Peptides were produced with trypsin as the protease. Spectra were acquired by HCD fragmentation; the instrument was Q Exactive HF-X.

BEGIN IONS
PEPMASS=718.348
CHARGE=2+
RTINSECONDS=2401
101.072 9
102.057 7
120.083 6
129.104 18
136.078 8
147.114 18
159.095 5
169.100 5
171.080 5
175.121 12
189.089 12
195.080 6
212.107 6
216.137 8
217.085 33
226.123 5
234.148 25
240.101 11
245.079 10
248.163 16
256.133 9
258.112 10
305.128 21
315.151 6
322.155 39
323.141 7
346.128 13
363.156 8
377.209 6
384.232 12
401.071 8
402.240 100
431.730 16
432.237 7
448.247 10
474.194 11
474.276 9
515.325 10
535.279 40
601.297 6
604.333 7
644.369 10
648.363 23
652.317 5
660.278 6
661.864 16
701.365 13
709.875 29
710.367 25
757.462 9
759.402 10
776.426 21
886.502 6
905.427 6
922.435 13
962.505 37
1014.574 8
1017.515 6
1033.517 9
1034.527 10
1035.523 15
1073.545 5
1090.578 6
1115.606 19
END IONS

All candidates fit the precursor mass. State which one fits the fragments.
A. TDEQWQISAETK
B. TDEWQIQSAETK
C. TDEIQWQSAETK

Answer A: TDEQWQISAETK. A count of matched b and y ions gives 10 for A, 8 for B and 7 for C.

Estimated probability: 99%
Explained peaks: 535.279 is y5, 962.505 is y8, 217.085 is b2, 648.363 is y6, 776.426 is y7, 129.104 is y1-H2O, 147.114 is y1, 248.163 is y2, 346.128 is b3, 189.089 is a2, 759.402 is y7-NH3, 448.247 is y4, 101.072 is immonium Q, 102.057 is immonium E, 377.209 is y3, 159.095 is immonium W, 1073.545 is y9-NH3